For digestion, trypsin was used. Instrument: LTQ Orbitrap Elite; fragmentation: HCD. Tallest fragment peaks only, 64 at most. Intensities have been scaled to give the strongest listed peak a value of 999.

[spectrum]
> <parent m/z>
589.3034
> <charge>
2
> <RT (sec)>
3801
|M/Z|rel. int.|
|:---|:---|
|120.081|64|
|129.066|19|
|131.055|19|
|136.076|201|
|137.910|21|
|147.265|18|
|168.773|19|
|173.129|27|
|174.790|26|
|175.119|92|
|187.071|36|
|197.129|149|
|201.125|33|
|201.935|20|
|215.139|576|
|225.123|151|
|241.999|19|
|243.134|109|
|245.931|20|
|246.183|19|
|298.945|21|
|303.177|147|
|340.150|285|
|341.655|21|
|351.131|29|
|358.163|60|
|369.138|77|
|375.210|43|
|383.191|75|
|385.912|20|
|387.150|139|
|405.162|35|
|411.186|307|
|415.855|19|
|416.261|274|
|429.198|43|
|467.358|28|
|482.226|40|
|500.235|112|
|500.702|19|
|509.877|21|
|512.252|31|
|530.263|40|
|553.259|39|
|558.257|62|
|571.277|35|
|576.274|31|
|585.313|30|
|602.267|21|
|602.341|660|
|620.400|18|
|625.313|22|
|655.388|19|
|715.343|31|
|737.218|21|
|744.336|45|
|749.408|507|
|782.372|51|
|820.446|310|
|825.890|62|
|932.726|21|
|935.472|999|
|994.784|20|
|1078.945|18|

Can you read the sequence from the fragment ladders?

Precursor record: m/z 589.3034 | charge 2+ | neutral mass 1176.592 Da.

Reading from the C-terminal end, the y series starts at water plus a proton (19.018):
y1 175.119: +156.101 = R
y2 303.177: +128.058 = Q
y3 416.261: +113.084 = L/I
y4 602.341: +186.080 = W
y5 749.408: +147.067 = F
y6 820.446: +71.038 = A
y7 935.472: +115.026 = D
MH+ exceeds the last y ion by 242.13, corresponding to a gap (could be E + L/I, or K + N, in either order)

Reading the b ions from the N-terminus, with a proton (1.007) as the start:
b2 243.134: +242.127 = a gap (could be E + L/I, or K + N, in either order)
b3 358.163: +115.029 = D
b4 429.198: +71.035 = A

Combined: <gap 242.127>DAFWLQR. These steps give only the mass of each gap. I and L are not distinguished.

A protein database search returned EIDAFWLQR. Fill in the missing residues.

EI accounts for the 242.127 gap (calc. 242.127).
Peptide mass: 1176.593 Da (calculated).

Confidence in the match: very strong
Fragment ions:
F immonium	120.081
y1	175.119
DA internal	187.071
a2	215.139
b2-H2O	225.123
b2	243.134
y2	303.177
b3-H2O	340.150
b3	358.163
y5++	375.210
b4-H2O	411.186
y3	416.261
b4	429.198
b5-H2O	558.257
y4-NH3	585.313
y4	602.341
b6-H2O	744.336
y5	749.408
y6	820.446
y7	935.472